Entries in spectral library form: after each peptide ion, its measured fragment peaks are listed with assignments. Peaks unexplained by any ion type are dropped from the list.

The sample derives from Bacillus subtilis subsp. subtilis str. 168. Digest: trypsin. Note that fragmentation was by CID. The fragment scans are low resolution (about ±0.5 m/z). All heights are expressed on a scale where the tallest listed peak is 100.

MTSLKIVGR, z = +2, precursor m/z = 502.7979
233.13	7	b2
302.10	9	b3-H2O
314.19	7	y3-NH3
331.26	11	y3
386.89	43	y7 2+
415.25	8	b4-H2O
427.24	5	y4-NH3
437.44	23	y8 2+
444.31	36	y4
445.31	8	y4 13C
493.87	100	precursor-H2O 2+
572.44	29	y5
573.47	7	y5 13C
685.51	10	y6
772.56	21	y7
773.54	9	b7
873.62	5	y8
Match confidence: 0.99

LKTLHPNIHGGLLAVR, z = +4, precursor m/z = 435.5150
274.31	7	y2
345.25	29	y3
383.15	60	y11 3+
390.36	12	b11 3+
456.57	5	b4
458.36	20	y4
500.26	100	y14 3+
527.98	15	b9 2+
542.98	37	y15 3+
574.07	36	y11 2+
584.87	9	b11 2+
593.47	12	b5
594.42	6	b5 13C
641.71	31	b12 2+
685.57	5	y7
Match confidence: 0.99

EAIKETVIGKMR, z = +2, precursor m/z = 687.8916
491.33	12	y4
531.32	12	y9 2+
553.33	7	b5-H2O
571.37	6	b5
588.15	18	y10 2+
604.45	11	y5
605.47	3	y5 13C
623.59	9	y11 2+
679.11	100	precursor-H2O 2+
703.49	6	y6
804.57	22	y7
805.55	7	y7 13C
933.61	27	y8
934.68	11	y8 13C
1061.71	8	y9
1062.80	4	y9 13C
Match confidence: 0.99